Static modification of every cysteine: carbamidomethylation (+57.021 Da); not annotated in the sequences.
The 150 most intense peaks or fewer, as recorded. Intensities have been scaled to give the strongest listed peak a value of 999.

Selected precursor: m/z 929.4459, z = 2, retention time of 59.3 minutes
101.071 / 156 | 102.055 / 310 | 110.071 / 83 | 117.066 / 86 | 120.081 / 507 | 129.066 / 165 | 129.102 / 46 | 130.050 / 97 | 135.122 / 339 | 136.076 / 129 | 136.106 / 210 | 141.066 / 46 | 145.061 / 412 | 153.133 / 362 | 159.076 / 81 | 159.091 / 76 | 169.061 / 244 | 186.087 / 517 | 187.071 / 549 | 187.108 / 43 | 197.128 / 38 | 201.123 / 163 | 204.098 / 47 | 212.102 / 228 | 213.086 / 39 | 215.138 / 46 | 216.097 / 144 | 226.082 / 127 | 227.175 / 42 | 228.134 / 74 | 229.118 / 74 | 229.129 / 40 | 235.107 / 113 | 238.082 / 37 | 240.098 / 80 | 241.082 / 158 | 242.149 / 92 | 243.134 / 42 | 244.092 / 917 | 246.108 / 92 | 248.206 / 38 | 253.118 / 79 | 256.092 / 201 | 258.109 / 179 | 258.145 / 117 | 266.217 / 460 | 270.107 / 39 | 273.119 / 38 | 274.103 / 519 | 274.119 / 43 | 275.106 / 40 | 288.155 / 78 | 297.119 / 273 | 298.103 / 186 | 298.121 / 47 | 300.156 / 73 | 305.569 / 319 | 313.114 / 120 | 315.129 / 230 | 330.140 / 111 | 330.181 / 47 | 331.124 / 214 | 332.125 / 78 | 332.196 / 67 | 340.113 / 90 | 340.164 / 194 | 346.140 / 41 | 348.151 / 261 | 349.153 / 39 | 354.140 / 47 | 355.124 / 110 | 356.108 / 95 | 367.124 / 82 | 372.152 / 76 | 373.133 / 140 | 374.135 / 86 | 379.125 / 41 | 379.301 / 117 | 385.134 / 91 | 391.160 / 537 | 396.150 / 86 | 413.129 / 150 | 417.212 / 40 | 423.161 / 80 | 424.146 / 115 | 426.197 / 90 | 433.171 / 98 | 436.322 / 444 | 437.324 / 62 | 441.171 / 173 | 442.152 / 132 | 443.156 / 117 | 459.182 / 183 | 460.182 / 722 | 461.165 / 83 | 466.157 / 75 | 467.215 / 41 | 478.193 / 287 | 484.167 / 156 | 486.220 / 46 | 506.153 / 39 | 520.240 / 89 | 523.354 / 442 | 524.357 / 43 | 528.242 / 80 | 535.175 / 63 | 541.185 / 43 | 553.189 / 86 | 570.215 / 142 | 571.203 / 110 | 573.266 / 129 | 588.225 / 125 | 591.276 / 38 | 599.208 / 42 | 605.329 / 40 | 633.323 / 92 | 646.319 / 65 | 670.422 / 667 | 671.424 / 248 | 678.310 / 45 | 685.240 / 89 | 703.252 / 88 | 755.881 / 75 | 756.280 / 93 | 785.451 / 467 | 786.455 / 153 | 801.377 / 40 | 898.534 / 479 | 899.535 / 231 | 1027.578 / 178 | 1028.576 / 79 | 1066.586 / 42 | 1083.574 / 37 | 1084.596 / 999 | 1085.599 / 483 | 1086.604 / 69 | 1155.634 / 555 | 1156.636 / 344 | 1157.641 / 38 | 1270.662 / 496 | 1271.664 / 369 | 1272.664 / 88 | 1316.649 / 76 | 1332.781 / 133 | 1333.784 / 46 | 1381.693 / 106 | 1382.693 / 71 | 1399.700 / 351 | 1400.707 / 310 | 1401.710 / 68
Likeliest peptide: SGEGQEDAGELDFSGLLK[Label:13C(6)] (almost certain)
Modified residues: a heavy SILAC label on K18; Molecular formula: C72[13C]6H122N20O32; Monoisotopic mass: 1856.8735 Da; Matched intensity: 70%; Cleavages seen: 16 of 17; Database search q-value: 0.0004; Species: Mus musculus; Measured neutral mass: 1856.877 Da; Order not shown by the fragments: S1-G2
Peaks accounted for: Imm-Q = 101.071, Imm-E = 102.055, a_2 = 117.066, Imm-F = 120.081, int(AG) = 129.066, y_1-H2O = 135.122, y_1-NH3 = 136.106, b_2 = 145.061, y_1 = 153.133, int(GE-CO) = 159.076, int(GE-H2O) = 169.061, int(GQ) = 186.087, int(GE) = 187.071, int(LD-CO) = 201.123, int(EL-CO) = 215.138, int(GEG-H2O) = 226.082, int(LL) = 227.175, int(LD) = 229.118, int(FS) = 235.107, int(QE-H2O) = 240.098, int(EL) = 243.134, int(GEG) = 244.092, a_3 = 246.108, y_2-H2O = 248.206, b_3-H2O = 256.092, int(QE) = 258.109, int(SGL) = 258.145, y_2 = 266.217, b_3 = 274.103, b_3 M+1 = 275.106, int(EGQ-H2O) = 297.119, int(EGQ-H2O) M+1 = 298.121, int(GEL) = 300.156, b_4-H2O = 313.114, int(EGQ) = 315.129, b_4 = 331.124, b_4 M+1 = 332.125, int(QED-H2O) = 355.124, int(GEGQ) = 372.152, int(QED) = 373.133, y_3 = 379.301, y_4 = 436.322, y_4 M+1 = 437.324, b_5-H2O = 441.171, b_5-NH3 = 442.152, b_5 = 459.182, y_5 = 523.354, y_5 M+1 = 524.357, b_6-H2O = 570.215, b_6-NH3 = 571.203, b_6 = 588.225, y_6 = 670.422, y_6 M+1 = 671.424, b_7-H2O = 685.240, b_7 = 703.252, b_8-H2O = 756.280, y_7 = 785.451, y_7 M+1 = 786.455, y_8 = 898.534, y_8 M+1 = 899.535, y_9 = 1027.578, y_9 M+1 = 1028.576, y_10-H2O = 1066.586, y_10 = 1084.596, y_10 M+1 = 1085.599, y_10 M+2 = 1086.604, y_11 = 1155.634, y_11 M+1 = 1156.636, y_11 M+2 = 1157.641, y_12 = 1270.662, y_12 M+1 = 1271.664, y_12 M+2 = 1272.664, y_13-H2O = 1381.693, y_13-H2O M+1 = 1382.693, y_13 = 1399.700, y_13 M+1 = 1400.707, y_13 M+2 = 1401.710

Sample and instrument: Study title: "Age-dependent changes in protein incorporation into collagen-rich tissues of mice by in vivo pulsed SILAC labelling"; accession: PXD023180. This sample is of Mus musculus origin. Experimental condition: treatment: pulsed SILAC heavy lysine diet. The peptides result from digestion with trypsin. Ion dissociation was performed by HCD.